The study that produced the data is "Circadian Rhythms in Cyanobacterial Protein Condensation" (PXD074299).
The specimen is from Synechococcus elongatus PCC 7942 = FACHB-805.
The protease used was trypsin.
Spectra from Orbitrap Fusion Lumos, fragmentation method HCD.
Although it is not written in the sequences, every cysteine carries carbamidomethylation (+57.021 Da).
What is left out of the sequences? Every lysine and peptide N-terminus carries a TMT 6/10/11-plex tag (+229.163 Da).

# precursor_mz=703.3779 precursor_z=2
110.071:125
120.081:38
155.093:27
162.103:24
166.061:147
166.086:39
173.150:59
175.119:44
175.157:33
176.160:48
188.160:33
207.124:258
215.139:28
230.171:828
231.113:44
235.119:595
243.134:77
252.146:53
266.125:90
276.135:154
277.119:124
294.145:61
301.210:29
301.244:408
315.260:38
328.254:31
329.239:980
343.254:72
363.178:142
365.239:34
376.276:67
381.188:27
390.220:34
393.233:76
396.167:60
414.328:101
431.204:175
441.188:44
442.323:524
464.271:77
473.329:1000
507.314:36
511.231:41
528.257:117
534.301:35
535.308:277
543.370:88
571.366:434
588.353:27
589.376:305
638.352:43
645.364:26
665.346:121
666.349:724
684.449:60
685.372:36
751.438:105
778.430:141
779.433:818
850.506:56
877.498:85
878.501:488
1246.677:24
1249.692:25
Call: YAAMLVPHQF
Confidence in the match: almost certain
PTMs: only the fixed ones
Molecular formula: C64[13C]4H101N14[15N]O15S
Protein's organism: Synechococcus elongatus
Precursor neutral mass: 1404.741 Da
Specificity: one end was not made by the enzyme
Order taken from the database: none
Peaks accounted for: 110.071 = Imm-H | 120.081 = Imm-F | 166.086 = y1 | 230.171 = intact tag | 276.135 = y2-H2O | 277.119 = y2-NH3 | 294.145 = y2 | 363.178 = internal PHQ | 365.239 = a1 | 393.233 = b1 | 431.204 = y3 | 464.271 = b2 | 507.314 = a3 | 511.231 = y4-NH3 | 528.257 = y4 | 535.308 = b3 | 638.352 = a4 | 666.349 = b4 | 751.438 = a5 | 779.433 = b5 | 850.506 = a6 | 878.501 = b6